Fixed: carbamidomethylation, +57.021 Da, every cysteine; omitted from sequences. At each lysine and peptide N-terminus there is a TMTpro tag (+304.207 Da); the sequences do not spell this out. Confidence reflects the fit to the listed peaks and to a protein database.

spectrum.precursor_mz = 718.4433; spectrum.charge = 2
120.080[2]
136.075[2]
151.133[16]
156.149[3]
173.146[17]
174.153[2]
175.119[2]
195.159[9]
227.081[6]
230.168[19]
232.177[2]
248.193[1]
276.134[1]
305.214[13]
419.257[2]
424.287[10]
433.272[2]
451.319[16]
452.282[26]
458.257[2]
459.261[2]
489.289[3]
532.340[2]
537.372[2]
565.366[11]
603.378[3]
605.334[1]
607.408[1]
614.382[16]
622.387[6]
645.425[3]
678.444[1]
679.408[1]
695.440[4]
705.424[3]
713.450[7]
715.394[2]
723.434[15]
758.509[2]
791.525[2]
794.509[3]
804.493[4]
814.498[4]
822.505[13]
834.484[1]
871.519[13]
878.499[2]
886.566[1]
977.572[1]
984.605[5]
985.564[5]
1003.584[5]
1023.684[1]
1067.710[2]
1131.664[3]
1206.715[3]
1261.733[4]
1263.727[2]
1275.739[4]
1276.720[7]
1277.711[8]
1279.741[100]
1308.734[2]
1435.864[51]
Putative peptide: FLGTVYK
Posterior probability: 0.99
Other possibilities: -
PTMs: only the fixed ones
Formula: C57[13C]14H112N10[15N]4O16
Precursor mass error: -0.8 ppm
Intensity explained: 37%
Cleavages seen: 6 of 6
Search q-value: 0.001
Protein: Propionyl-CoA carboxylase alpha chain, mitochondrial (Pcca, P14882)
Location: 638-644
Organism: Rattus norvegicus
Measured neutral mass: 1434.872 Da
Termini: one end was not made by the enzyme
Interpreted peaks:
120.080[2] "Imm-F"
136.075[2] "Imm-Y"
151.133[16] "unknown"
156.149[3] "unknown"
173.146[17] "unknown"
174.153[2] "unknown"
175.119[2] "unknown"
195.159[9] "unknown"
227.081[6] "unknown"
230.168[19] "unknown"
232.177[2] "unknown"
248.193[1] "unknown"
276.134[1] "unknown"
305.214[13] "intact tag"
419.257[2] "unknown"
424.287[10] "a1"
433.272[2] "unknown"
451.319[16] "y1"
452.282[26] "b1"
458.257[2] "unknown"
459.261[2] "unknown"
489.289[3] "unknown"
532.340[2] "unknown"
537.372[2] "a2"
565.366[11] "b2"
603.378[3] "unknown"
605.334[1] "unknown"
607.408[1] "unknown"
614.382[16] "y2"
622.387[6] "b3"
645.425[3] "unknown"
678.444[1] "unknown"
679.408[1] "unknown"
695.440[4] "y3-H2O"
705.424[3] "b4-H2O"
713.450[7] "y3"
715.394[2] "unknown"
723.434[15] "b4"
758.509[2] "unknown"
791.525[2] "unknown"
794.509[3] "a5"
804.493[4] "b5-H2O"
814.498[4] "y4"
822.505[13] "b5"
834.484[1] "unknown"
871.519[13] "y5"
878.499[2] "unknown"
886.566[1] "unknown"
977.572[1] "unknown"
984.605[5] "y6"
985.564[5] "b6"
1003.584[5] "unknown"
1023.684[1] "unknown"
1067.710[2] "unknown"
1131.664[3] "unknown"
1206.715[3] "unknown"
1261.733[4] "unknown"
1263.727[2] "unknown"
1275.739[4] "unknown"
1276.720[7] "unknown"
1277.711[8] "unknown"
1279.741[100] "unknown"
1308.734[2] "unknown"
1435.864[51] "unknown"

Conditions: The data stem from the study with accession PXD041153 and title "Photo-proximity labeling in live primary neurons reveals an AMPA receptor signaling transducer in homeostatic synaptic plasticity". Origin (species): Rattus norvegicus. Recorded for this sample: material: primary neurons. Proteolytic enzyme: trypsin. Instrument | Orbitrap Exploris 480. These are deconvoluted peaks, so an ion of higher charge, the precursor included, can appear at its 1+ m/z.